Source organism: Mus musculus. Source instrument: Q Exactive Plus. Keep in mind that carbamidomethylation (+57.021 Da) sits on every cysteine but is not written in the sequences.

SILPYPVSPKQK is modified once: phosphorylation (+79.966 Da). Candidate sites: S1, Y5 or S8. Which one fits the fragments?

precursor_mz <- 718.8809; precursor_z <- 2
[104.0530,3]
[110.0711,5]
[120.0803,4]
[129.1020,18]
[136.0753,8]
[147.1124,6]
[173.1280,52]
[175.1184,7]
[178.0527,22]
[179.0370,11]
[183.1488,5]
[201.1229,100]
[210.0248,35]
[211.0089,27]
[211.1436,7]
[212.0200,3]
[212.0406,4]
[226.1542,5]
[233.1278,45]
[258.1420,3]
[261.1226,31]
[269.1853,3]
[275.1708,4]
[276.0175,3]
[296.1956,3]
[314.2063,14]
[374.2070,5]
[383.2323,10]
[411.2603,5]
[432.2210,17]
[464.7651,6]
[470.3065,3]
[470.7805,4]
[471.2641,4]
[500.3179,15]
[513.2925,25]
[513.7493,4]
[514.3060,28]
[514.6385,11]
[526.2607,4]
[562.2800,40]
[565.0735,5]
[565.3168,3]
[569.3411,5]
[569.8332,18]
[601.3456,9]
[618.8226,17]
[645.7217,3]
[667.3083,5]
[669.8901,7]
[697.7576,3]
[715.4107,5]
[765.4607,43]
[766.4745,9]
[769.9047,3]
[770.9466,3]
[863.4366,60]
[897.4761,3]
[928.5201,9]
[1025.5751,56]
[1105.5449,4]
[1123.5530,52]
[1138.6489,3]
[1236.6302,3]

S8 is the modified position, so the peptide reads SILPYPVS(ph)PKQK. S8 accounts for y7(2+) at 432.2210 and y7 at 863.4366, which Y5 cannot do. The observation of b2 at 201.1229, y7 at 863.4366 and y9 at 1123.5530 is consistent with S8 and inconsistent with S1.

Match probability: 99%
What each peak is:
- 147.1124: y1
- 275.1708: y2
- 500.3179: y4
- 863.4366: y7
- 432.2210: y7(2+)
- 513.7493: y8(2+)
- 1123.5530: y9
- 562.2800: y9(2+)
- 1236.6302: y10
- 618.8226: y10(2+)
- 201.1229: b2
- 314.2063: b3
- 411.2603: b4
- 129.1020: y1-18
- 258.1420: y2-17
- 569.3411: y5-98
- 765.4607: y7-98
- 383.2323: y7-98(2+)
- 928.5201: y8-98
- 464.7651: y8-98(2+)
- 1025.5751: y9-98
- 1105.5449: y9-18
- 513.2925: y9-98(2+)
- 1138.6489: y10-98
- 569.8332: y10-98(2+)
- 296.1956: b3-18
- 173.1280: a2
- 669.8901: p-98(2+)
- 183.1488: int(LP-28)
- 211.1436: int(LP)
- 226.1542: int(PK)
- 233.1278: int(PY-28)
- 261.1226: int(PY)
- 374.2070: int(LPY)
- 471.2641: int(LPYP)
- 136.0753: imm Y
- 766.4745: y7-98+i